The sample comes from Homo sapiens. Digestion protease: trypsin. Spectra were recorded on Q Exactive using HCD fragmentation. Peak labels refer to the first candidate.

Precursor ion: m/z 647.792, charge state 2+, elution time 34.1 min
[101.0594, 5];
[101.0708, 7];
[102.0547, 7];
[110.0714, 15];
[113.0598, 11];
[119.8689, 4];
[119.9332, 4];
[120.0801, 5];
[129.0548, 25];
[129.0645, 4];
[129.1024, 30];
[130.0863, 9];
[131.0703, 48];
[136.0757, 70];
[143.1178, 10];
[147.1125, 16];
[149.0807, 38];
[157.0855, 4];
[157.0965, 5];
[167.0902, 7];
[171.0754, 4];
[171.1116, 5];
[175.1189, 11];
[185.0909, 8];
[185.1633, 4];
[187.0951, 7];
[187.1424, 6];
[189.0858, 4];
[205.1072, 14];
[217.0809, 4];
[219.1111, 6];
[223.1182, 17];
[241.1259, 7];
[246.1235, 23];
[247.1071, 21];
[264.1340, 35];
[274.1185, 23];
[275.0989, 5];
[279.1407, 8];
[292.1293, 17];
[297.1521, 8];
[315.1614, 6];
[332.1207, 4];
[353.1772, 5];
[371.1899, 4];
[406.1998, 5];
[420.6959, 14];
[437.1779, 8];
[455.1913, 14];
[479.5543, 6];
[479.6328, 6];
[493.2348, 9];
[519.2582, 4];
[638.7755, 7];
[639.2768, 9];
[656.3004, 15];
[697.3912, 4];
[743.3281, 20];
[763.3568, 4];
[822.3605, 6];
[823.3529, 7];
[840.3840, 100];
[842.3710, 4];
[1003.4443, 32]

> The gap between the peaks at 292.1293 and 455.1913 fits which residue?
A gap of 163.0620 fits tyrosine (Y), residue mass 163.0633.

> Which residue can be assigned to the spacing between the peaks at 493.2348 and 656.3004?
The peaks are 163.0656 apart, matching tyrosine (Y) with residue mass 163.0633.

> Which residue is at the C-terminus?
R = arginine.

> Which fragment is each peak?
101.0708 a1, 136.0757 immonium Y, 157.0965 internal-PS-CO, 175.1189 y1, 185.0909 internal-PS, 264.1340 a2, 274.1185 b2-H2O, 275.0989 b2-NH3, 292.1293 b2, 406.1998 y4, 420.6959 y8++, 437.1779 b3-H2O, 455.1913 b3, 493.2348 y5, 638.7755 precursor-H2O++, 639.2768 b5, 656.3004 y6, 743.3281 y7, 823.3529 y8-NH3, 840.3840 y8, 1003.4443 y9

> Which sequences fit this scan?
QYYPSYSGSSR (99%)